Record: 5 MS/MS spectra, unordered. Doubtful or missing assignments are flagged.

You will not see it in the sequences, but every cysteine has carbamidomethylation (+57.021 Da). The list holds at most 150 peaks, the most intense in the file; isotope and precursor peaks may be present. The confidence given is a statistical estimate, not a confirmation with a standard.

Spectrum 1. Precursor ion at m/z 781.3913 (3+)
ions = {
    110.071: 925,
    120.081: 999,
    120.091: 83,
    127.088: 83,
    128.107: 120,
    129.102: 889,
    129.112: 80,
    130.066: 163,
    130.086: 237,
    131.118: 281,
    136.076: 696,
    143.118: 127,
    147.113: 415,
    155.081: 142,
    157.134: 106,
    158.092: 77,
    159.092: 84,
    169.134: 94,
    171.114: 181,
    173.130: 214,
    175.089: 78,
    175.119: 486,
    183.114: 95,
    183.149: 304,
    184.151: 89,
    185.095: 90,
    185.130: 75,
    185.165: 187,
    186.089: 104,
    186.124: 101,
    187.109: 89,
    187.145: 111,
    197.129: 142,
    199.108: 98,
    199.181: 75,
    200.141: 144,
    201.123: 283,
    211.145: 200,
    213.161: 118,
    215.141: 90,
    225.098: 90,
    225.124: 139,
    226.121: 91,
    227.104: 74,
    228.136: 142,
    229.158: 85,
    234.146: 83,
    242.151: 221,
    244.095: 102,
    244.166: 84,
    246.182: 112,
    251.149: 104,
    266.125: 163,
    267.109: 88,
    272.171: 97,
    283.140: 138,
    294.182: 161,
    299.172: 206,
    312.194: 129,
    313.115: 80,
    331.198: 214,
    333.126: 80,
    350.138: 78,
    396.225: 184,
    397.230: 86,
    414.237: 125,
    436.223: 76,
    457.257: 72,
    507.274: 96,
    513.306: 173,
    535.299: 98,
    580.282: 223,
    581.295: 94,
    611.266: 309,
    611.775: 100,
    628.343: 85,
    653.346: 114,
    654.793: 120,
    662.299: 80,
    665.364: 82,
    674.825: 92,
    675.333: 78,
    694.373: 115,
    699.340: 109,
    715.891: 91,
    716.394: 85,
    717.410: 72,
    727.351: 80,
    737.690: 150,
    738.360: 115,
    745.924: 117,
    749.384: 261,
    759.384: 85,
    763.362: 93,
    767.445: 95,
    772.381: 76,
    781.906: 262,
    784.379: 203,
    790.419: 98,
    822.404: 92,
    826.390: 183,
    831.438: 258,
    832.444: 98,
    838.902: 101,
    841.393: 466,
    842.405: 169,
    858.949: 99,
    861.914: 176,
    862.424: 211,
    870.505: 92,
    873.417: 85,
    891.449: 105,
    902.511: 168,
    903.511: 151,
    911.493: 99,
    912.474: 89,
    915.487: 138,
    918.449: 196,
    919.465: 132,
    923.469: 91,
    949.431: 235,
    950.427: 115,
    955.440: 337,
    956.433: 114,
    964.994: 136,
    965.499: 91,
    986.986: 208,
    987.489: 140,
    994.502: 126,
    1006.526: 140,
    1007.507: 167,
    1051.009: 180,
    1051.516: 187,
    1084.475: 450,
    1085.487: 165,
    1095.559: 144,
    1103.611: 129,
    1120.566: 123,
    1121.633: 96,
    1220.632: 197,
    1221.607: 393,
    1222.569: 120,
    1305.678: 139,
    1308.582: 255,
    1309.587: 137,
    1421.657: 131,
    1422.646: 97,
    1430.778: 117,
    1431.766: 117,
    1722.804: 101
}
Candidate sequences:
#1 LQGAHLTSILSHEEQM[Dioxidation]FVNR (0.90)
Modified residues: dioxidation on M16; Chemical formula: C100H160N30O33S; Precursor error: +1.5 ppm; Protein's organism: Homo sapiens; Neutral mass: 2341.152 Da
Ions assigned: 110.07 [immonium H], 120.08 [immonium F], 129.11 [immonium R], 158.09 [y1-17], 175.12 [y1], 225.12 [b2-17], 242.15 [b2], 266.13 [internal GAH], 299.17 [b3], 507.27 [b5], 535.30 [y4], 611.27 [y9(2+)], 654.79 [y10(2+)], 694.37 [b13(2+)], 790.42 [b8-18], 826.39 [y6], 861.91 [y14(2+)], 918.45 [y15(2+)], 955.44 [y7], 986.99 [y16(2+)], 987.49 [y16(2+) 13C], 1051.01 [y18(2+)], 1051.52 [y18(2+) 13C], 1084.48 [y8], 1085.49 [y8 13C], 1103.61 [b11-18], 1121.63 [b11], 1308.58 [y10], 1309.59 [y10 13C], 1421.66 [y11], 1722.80 [y14]

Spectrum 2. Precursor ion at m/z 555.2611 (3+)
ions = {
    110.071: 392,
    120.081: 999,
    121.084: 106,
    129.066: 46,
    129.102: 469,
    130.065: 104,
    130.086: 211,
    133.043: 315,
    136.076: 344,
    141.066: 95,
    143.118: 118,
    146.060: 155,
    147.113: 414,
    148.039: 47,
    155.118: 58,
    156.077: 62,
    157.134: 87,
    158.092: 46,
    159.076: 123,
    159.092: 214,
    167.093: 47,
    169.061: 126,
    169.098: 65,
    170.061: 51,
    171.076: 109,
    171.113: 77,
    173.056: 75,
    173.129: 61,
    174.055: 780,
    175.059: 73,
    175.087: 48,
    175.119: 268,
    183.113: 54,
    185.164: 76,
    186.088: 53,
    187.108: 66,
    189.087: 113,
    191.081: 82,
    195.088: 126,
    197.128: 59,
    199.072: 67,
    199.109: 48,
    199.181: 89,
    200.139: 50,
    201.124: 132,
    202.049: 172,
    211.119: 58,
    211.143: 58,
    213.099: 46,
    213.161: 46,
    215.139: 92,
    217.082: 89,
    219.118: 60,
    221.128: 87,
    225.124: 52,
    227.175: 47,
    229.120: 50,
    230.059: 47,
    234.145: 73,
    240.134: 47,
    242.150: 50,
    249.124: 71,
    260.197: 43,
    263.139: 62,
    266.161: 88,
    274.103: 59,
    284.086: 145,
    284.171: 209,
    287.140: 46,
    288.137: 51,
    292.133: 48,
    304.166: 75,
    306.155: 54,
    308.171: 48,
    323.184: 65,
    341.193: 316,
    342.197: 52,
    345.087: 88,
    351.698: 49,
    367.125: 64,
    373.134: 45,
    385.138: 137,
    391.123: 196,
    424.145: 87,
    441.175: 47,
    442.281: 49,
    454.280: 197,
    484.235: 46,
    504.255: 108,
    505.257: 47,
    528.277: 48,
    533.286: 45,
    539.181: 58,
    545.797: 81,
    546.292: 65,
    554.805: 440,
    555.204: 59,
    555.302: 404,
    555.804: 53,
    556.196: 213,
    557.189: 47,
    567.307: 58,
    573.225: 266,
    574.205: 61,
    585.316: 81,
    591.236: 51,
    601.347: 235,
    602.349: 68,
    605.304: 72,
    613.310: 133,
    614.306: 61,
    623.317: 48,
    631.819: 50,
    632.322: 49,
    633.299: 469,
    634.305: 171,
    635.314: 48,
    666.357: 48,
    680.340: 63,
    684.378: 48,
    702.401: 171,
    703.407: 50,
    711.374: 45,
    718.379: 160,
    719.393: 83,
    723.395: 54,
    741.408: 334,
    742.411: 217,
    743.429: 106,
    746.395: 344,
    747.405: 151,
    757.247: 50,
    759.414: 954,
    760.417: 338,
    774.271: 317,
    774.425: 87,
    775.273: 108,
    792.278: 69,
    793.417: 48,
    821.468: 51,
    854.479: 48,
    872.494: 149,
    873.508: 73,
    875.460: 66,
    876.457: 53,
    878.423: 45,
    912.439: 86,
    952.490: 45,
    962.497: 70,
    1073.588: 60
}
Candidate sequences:
#1 QGDTGDW[Dioxidation]IGTFLGHK (0.90)
Modified residues: dioxidation on W7; Chemical formula: C73H106N20O25; Precursor error: -1.4 ppm; Protein's organism: Homo sapiens; Neutral mass: 1662.761 Da
Ions assigned: 110.07 [immonium H], 120.08 [immonium F], 121.08 [immonium F 13C], 129.10 [y1-18], 130.09 [y1-17], 147.11 [y1], 158.09 [a2], 159.09 [immonium W], 169.06 [b2-17], 186.09 [b2], 266.16 [y2-18], 274.10 [internal GDT], 284.09 [b3-17], 284.17 [y2], 308.17 [internal LGH], 323.18 [y3-18], 341.19 [y3], 342.20 [y3 13C], 351.70 [y6(2+)], 385.14 [b4-17], 391.12 [internal GDW[Dioxidation]], 441.18 [b5-18], 454.28 [y4], 545.80 [y9(2+)], 557.19 [b6-17], 574.21 [b6], 601.35 [y5], 602.35 [y5 13C], 631.82 [y11(2+)], 632.32 [y11(2+) 13C], 684.38 [y6-18], 702.40 [y6], 703.41 [y6 13C], 741.41 [y7-18], 742.41 [y7-18 13C], 759.41 [y7], 760.42 [y7 13C], 774.27 [b7-18], 775.27 [b7-18 13C], 792.28 [b7], 854.48 [y8-18], 872.49 [y8]

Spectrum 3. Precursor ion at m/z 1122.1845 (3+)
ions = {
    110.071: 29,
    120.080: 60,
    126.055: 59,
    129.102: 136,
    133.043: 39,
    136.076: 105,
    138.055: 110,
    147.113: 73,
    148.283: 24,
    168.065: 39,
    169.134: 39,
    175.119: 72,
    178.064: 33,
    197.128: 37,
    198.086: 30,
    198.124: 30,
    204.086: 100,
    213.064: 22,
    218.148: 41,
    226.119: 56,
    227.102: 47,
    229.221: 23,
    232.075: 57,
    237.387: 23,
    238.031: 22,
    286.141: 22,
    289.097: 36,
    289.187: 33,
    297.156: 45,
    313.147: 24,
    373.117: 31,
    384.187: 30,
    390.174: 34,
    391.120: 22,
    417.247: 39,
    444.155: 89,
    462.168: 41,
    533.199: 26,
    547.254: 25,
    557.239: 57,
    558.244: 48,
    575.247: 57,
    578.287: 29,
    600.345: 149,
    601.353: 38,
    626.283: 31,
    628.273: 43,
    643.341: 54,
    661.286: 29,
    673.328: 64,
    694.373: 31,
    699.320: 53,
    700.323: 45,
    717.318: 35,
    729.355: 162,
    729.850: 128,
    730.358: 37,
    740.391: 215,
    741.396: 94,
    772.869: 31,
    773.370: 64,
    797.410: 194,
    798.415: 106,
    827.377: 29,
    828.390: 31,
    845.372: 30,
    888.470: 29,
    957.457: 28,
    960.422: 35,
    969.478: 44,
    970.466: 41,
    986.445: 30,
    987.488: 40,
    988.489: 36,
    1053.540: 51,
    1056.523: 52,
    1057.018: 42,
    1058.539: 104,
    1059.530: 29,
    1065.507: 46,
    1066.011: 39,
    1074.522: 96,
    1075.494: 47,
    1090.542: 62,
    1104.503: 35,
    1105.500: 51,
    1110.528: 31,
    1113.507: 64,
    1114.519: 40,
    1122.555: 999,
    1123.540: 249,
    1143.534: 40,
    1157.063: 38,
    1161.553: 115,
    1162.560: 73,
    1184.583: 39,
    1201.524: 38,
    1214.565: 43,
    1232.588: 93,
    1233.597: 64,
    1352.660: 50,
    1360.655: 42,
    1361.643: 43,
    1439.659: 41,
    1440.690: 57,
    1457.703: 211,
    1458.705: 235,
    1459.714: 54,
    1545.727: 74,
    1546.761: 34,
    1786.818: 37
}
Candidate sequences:
#1 ACETIAAQDTSSPVFGGQSPGAASSW[Trp->Kynurenin]GPPEQAAK (0.90)
Modified residues: oxidation to kynurenine on W26; Chemical formula: C142H218N40O53S; Precursor error: +0.1 ppm; Protein's organism: Homo sapiens; Neutral mass: 3363.532 Da
Ions assigned: 120.08 [immonium F], 129.10 [y1-18], 133.04 [immonium C(cam)], 147.11 [y1], 169.13 [internal PV-28], 197.13 [internal PV], 218.15 [y2], 226.12 [internal PGA], 227.10 [internal PE], 232.08 [b2], 289.19 [y3], 297.16 [internal PGAA], 384.19 [internal PGAAS], 390.17 [internal FGGQ], 417.25 [y4], 444.16 [b4-18], 462.17 [b4], 547.25 [a5], 557.24 [b5-18], 575.25 [b5], 628.27 [b6-18], 643.34 [y6], 699.32 [b7-18], 700.32 [b7-18 13C], 717.32 [b7], 729.36 [y15(2+)], 729.85 [y15(2+) 13C], 730.36 [y15(2+) 13C2], 740.39 [y7], 741.40 [y7 13C], 772.87 [y16(2+)], 797.41 [y8], 798.42 [y8 13C], 827.38 [b8-18], 828.39 [y17-17(2+)], 845.37 [b8], 960.42 [b9], 969.48 [y9-18], 970.47 [y9-17], 987.49 [y9], 988.49 [y9 13C], 1056.52 [y10-18], 1065.51 [y22(2+)], 1066.01 [y22(2+) 13C], 1074.52 [y10], 1143.53 [y11-18], 1161.55 [y11], 1162.56 [y11 13C], 1214.57 [y12-18], 1232.59 [y12], 1233.60 [y12 13C], 1360.66 [y14], 1440.69 [y15-17], 1457.70 [y15], 1458.71 [y15 13C], 1459.71 [y15 13C2], 1786.82 [y19]

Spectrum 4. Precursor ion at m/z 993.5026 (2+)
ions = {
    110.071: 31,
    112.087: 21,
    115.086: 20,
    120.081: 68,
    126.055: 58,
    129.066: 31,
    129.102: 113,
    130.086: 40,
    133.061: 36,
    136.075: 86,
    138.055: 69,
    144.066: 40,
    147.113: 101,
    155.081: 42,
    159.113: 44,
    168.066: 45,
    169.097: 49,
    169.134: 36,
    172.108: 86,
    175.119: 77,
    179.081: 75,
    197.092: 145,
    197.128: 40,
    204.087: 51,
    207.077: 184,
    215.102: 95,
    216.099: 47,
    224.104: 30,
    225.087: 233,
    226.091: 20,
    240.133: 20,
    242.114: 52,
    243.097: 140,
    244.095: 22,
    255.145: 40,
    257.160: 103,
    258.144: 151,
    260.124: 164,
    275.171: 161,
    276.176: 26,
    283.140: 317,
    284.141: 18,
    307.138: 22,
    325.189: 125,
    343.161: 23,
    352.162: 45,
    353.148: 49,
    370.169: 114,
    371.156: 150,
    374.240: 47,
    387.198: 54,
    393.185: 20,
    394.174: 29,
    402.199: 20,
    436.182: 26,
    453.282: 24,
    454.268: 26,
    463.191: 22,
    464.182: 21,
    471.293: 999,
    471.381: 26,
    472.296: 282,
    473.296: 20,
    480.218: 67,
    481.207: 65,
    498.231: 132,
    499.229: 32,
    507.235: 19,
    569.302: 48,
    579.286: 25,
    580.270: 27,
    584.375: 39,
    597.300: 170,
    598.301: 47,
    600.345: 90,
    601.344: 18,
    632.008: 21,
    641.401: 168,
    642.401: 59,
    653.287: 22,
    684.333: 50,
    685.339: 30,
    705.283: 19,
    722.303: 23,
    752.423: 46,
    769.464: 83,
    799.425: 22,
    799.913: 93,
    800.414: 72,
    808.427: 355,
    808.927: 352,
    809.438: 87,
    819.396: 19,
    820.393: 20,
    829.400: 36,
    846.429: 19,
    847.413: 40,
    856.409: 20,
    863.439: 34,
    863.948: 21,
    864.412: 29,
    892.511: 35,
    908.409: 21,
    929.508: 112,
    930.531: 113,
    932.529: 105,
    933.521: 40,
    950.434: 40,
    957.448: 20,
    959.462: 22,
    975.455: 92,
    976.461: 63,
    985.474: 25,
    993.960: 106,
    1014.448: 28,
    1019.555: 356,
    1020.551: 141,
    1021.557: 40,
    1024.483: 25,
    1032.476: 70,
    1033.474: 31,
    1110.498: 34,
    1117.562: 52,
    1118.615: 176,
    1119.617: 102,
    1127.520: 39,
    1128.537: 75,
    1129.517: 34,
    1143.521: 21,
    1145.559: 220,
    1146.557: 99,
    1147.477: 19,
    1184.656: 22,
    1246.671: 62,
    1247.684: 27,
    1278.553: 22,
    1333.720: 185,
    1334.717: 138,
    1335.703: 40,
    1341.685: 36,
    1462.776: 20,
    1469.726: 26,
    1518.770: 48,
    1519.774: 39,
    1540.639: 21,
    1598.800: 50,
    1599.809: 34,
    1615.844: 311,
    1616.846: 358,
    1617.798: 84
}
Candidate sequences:
#1 [Acetyl]-EAQPGQSQVSYQGLPVQK (0.80)
Neutral mass: 1984.991 Da
Ions assigned: 129.10 [y1-18], 130.09 [y1-17], 136.08 [immonium Y], 144.07 [a1], 147.11 [y1], 155.08 [internal PG], 169.13 [internal PV-28], 197.13 [internal PV], 215.10 [a2], 216.10 [internal QS], 225.09 [b2-18], 226.09 [b2-18 13C], 243.10 [b2], 257.16 [y2-18], 258.14 [y2-17], 275.17 [y2], 276.18 [y2 13C], 283.14 [internal QPG], 284.14 [internal QPG 13C], 325.19 [internal PVQ], 343.16 [a3], 353.15 [b3-18], 370.17 [internal PGQS], 371.16 [b3], 374.24 [y3], 402.20 [internal SQVS], 436.18 [internal SYQG], 453.28 [y4-18], 454.27 [y4-17], 471.29 [y4], 472.30 [y4 13C], 473.30 [y4 13C2], 498.23 [internal PGQSQ], 499.23 [internal PGQSQ 13C], 584.38 [y5], 597.30 [internal PGQSQV], 598.30 [internal PGQSQV 13C], 641.40 [y6], 642.40 [y6 13C], 653.29 [b6], 722.30 [b7-18], 752.42 [y7-17], 769.46 [y7], 799.43 [y15-18(2+)], 799.91 [y15-17(2+)], 800.41 [y15-17(2+) 13C], 808.43 [y15(2+)], 808.93 [y15(2+) 13C], 863.44 [y16-18(2+)], 863.95 [y16-18(2+) 13C], 932.53 [y8], 950.43 [b9-17], 1019.56 [y9], 1020.55 [y9 13C], 1021.56 [y9 13C2], 1118.62 [y10], 1119.62 [y10 13C], 1246.67 [y11], 1247.68 [y11 13C], 1333.72 [y12], 1334.72 [y12 13C], 1518.77 [y14], 1519.77 [y14 13C], 1598.80 [y15-17], 1599.81 [y15-17 13C], 1615.84 [y15], 1616.85 [y15 13C]

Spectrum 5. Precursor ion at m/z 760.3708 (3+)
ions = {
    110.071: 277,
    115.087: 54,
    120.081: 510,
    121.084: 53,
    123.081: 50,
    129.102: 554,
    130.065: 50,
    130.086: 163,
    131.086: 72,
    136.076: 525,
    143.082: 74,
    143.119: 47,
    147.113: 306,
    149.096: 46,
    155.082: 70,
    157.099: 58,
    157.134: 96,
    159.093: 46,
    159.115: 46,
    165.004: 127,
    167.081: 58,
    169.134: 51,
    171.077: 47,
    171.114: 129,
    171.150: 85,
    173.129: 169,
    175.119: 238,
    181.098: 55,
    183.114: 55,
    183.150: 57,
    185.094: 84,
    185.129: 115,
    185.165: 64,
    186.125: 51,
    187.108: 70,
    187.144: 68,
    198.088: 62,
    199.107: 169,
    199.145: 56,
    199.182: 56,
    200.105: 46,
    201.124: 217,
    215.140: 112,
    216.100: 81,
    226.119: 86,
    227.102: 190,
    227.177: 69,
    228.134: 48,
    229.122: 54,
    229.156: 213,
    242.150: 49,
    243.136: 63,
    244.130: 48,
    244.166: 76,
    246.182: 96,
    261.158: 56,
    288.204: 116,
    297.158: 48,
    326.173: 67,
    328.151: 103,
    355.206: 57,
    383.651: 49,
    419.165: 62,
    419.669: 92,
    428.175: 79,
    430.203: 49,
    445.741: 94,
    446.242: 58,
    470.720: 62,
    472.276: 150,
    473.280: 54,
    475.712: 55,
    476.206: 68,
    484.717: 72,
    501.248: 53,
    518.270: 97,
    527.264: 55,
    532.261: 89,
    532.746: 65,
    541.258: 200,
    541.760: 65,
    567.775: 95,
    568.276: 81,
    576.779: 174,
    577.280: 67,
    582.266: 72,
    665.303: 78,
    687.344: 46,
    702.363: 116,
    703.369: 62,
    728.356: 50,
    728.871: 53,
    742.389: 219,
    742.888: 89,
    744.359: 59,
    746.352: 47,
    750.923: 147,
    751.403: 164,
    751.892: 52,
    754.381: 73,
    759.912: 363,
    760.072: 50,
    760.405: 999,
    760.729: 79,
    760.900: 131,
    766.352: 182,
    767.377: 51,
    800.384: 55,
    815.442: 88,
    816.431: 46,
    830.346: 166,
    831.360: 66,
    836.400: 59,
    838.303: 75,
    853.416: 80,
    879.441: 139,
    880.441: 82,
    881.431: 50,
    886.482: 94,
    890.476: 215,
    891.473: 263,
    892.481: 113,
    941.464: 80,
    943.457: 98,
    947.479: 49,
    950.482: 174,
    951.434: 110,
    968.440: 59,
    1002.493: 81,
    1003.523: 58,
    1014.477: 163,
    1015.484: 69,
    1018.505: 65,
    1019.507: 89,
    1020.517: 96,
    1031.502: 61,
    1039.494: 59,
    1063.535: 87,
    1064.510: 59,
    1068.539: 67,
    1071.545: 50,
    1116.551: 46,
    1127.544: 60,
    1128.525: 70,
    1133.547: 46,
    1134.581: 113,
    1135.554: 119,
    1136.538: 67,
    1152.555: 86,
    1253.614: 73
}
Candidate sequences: unknown
Neutral mass: 2278.091 Da

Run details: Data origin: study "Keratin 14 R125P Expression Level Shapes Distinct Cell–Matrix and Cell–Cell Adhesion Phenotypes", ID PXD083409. Sampled organism(s): Homo sapiens. The sample: material: integrin adhesion complexes from keratinocytes; time: 72 h culture; extract: DTBP-crosslinked integrin adhesion complex isolation, in-gel trypsin digestion. The enzyme used for digestion was trypsin. The data come from Q Exactive HF.